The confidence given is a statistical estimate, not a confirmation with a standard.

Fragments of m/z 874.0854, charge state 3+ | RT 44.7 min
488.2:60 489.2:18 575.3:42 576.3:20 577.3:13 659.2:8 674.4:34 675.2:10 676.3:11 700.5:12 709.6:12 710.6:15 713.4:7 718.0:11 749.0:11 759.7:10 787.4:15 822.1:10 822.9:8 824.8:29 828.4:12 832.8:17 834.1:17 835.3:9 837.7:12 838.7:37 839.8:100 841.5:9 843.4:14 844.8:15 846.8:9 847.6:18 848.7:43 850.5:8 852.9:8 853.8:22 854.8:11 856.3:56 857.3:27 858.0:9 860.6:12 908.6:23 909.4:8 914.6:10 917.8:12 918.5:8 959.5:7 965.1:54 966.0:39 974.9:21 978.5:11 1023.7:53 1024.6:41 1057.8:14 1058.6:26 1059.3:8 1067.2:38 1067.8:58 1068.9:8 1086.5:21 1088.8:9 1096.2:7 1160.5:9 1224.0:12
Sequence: (cam)-RQEVSGTEQDTETEVSLVSGQQR
Estimated confidence: 30%
Measured neutral mass: 2619.234 Da
Peaks accounted for:
488.2 60 y4
489.2 18 y4 isotope
575.3 42 y5
576.3 20 y5 isotope
577.3 13 unassigned
659.2 8 unassigned
674.4 34 y6
675.2 10 unassigned
676.3 11 unassigned
700.5 12 b12-H2O++
709.6 12 b12++
710.6 15 unassigned
713.4 7 unassigned
718.0 11 unassigned
749.0 11 unassigned
759.7 10 b13++
787.4 15 y7
822.1 10 unassigned
822.9 8 unassigned
824.8 29 b14++
828.4 12 unassigned
832.8 17 unassigned
834.1 17 unassigned
835.3 9 unassigned
837.7 12 unassigned
838.7 37 y15++
839.8 100 unassigned
841.5 9 unassigned
843.4 14 unassigned
844.8 15 unassigned
846.8 9 unassigned
847.6 18 unassigned
848.7 43 unassigned
850.5 8 unassigned
852.9 8 unassigned
853.8 22 unassigned
854.8 11 unassigned
856.3 56 unassigned
857.3 27 unassigned
858.0 9 unassigned
860.6 12 unassigned
908.6 23 b16-H2O++
909.4 8 unassigned
914.6 10 unassigned
917.8 12 b16++
918.5 8 unassigned
959.5 7 unassigned
965.1 54 b17-H2O++
966.0 39 unassigned
974.9 21 unassigned
978.5 11 unassigned
1023.7 53 b18++
1024.6 41 unassigned
1057.8 14 unassigned
1058.6 26 unassigned
1059.3 8 unassigned
1067.2 38 b19++
1067.8 58 unassigned
1068.9 8 unassigned
1086.5 21 unassigned
1088.8 9 unassigned
1096.2 7 unassigned
1160.5 9 unassigned
1224.0 12 unassigned

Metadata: Protease: trypsin. The spectra were recorded with CID fragmentation. Fragment m/z values are accurate only to about 0.5.